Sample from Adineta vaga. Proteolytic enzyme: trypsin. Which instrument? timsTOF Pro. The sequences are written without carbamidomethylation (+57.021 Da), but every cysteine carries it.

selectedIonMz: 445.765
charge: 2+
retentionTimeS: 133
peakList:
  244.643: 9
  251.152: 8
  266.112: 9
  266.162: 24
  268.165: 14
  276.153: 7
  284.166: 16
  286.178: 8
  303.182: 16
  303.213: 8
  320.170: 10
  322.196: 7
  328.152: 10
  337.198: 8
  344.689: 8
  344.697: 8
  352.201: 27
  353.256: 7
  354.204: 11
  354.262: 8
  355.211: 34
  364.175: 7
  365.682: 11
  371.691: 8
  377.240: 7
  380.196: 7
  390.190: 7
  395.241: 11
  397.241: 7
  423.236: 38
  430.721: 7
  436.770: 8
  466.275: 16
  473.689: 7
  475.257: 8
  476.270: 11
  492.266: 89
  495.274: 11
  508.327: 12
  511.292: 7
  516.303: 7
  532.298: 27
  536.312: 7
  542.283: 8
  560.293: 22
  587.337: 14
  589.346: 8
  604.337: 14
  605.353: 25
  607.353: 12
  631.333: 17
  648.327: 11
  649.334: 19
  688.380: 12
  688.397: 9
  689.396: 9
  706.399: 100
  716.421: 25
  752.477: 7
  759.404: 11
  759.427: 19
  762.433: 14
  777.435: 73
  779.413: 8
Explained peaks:
355.21 y3
492.27 y4
605.35 y5
303.18 y5 2+
706.40 y6
777.44 y7
286.18 b3
536.31 b5
607.35 b6
266.16 y2-H2O
337.20 y3-H2O
688.40 y6-H2O
344.70 y6-H2O 2+
759.43 y7-H2O
268.17 b3-H2O
589.35 b6-H2O
508.33 a5
251.15 int. LH
423.24 int. ATLH
Rank 1: LATLHAHK
Reliability: 0.99
Calculated mass: 889.5134 Da
Bonds covered: 6 of 7
Neutral mass: 889.515 Da
Order not fixed by the main ion series: H7-K8